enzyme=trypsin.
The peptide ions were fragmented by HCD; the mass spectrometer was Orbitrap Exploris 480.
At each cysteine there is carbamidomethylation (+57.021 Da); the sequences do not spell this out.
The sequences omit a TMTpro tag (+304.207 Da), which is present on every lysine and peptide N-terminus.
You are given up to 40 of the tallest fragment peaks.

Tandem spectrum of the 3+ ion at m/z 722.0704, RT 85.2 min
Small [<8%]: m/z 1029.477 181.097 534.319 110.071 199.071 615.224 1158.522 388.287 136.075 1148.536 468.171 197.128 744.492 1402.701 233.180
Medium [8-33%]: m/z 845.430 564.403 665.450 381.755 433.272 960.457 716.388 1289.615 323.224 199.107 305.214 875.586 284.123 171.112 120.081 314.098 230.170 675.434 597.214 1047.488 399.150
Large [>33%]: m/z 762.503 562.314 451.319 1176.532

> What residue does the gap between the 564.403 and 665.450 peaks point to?
A residue mass of 101.048, that of threonine (T), matches the observed gap of 101.047.

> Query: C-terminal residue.
K, that is, lysine.

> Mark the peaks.
762.503: y4, 562.314: b2, 451.319: y1, 1176.532: b8, 845.430: b5, 564.403: y2, 665.450: y3, 381.755: y4^2, 433.272: b1, 960.457: b6, 716.388: b4, 1289.615: b9, 199.107: int(PT), 305.214: whole tag, 875.586: y5, 284.123: int(EPG), 171.112: int(PT-CO), 1047.488: b7, 399.150: int(PGEN(+0.98)), 1029.477: b7-H2O, 181.097: int(PT-H2O), 534.319: a2, 615.224: int(PGEN(+0.98)SE), 1158.522: b8-H2O, 1148.536: a8, 744.492: y4-H2O, 1402.701: b10

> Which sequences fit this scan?
- QEPGEN(+0.98)SEILPTLK, probability 99%

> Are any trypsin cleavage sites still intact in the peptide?
No missed cleavages.

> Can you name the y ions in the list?
y1, y2, y3, y4 and y5.